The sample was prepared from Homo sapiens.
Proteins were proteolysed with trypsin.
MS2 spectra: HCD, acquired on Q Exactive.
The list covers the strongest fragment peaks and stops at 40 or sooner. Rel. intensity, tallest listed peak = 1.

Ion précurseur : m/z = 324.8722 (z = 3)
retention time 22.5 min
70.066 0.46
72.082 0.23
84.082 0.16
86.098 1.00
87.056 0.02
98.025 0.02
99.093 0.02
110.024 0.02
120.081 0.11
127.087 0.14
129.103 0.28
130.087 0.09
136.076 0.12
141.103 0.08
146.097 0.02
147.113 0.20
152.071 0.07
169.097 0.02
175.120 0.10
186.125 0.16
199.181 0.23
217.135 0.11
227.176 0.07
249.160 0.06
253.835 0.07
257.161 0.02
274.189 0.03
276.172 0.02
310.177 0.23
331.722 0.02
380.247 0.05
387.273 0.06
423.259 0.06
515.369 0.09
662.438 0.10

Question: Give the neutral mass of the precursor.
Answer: Taking the proton mass 1.00728 off the m/z and then multiplying by 3 gives 971.595 Da.

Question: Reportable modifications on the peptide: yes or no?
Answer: None.

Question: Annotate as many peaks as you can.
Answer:
175.120 y1 +R
274.189 y2 +V
387.273 y3 +I
515.369 y4 +K
662.438 y5 +F
331.722 y5^2
380.247 y6^2 +P
253.835 y6^3
257.161 y2-NH3
87.056 a1
186.125 a2
276.172 internal FK
70.066 immonium P
72.082 immonium V
84.082 immonium K-NH3
86.098 immonium L/I
120.081 immonium F

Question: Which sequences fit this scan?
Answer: NVPFKIVR
Reliability: 99%
Lower-ranked matches: nothing close